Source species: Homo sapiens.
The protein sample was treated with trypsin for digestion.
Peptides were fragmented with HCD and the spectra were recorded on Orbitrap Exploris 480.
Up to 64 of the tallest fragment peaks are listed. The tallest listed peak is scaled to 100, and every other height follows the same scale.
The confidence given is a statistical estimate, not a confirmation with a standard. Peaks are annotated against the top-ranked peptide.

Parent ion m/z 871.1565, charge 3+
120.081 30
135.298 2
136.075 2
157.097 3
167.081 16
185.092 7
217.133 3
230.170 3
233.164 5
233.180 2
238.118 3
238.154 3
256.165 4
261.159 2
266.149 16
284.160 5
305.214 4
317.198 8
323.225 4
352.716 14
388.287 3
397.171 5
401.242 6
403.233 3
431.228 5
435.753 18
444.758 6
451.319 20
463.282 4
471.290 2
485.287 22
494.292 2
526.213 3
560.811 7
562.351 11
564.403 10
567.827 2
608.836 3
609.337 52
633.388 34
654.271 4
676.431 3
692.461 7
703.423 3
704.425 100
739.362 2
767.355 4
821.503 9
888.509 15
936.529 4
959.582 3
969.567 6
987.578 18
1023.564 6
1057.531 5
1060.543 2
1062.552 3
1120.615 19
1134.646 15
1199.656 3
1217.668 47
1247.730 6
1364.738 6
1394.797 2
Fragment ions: 120.081 -> Imm-F; 157.097 -> internal PS-CO; 167.081 -> internal PS-H2O; 185.092 -> internal PS; 233.164 -> internal FI-CO; 261.159 -> internal FI; 266.149 -> internal PSV-H2O; 284.160 -> internal PSV; 305.214 -> whole tag; 397.171 -> internal PPSD; 431.228 -> internal PSVF; 451.319 -> y1; 463.282 -> b2; 526.213 -> internal PPSDE; 560.811 -> y7^2; 562.351 -> b3; 564.403 -> y2; 609.337 -> y8^2; 633.388 -> b4; 654.271 -> internal PPSDEQ; 676.431 -> a5; 692.461 -> y3; 704.425 -> b5; 821.503 -> y4; 888.509 -> b7; 936.529 -> y5; 959.582 -> a8; 969.567 -> b8-H2O; 987.578 -> b8; 1023.564 -> y6; 1120.615 -> y7; 1134.646 -> b9; 1199.656 -> y8-H2O; 1217.668 -> y8; 1247.730 -> b10; 1364.738 -> y9; 1394.797 -> b11
Peptide: [TMTpro]-GTVAAPSVFIFPPSDEQLK[TMTpro]
Posterior probability: 0.99
Alternative assignments: none
Mods: a TMTpro tag on the N-terminus and a TMTpro tag on K19
Elemental formula: C109[13C]14H193N23[15N]4O34
Monoisotopic mass: 2610.4554 Da
Mass error: -3.0 ppm
Intensity explained: 79%
Bond coverage: 16 of 18
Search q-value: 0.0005
Protein's organism: Homo sapiens
Order not shown by the fragments: G1-T2, P6-S7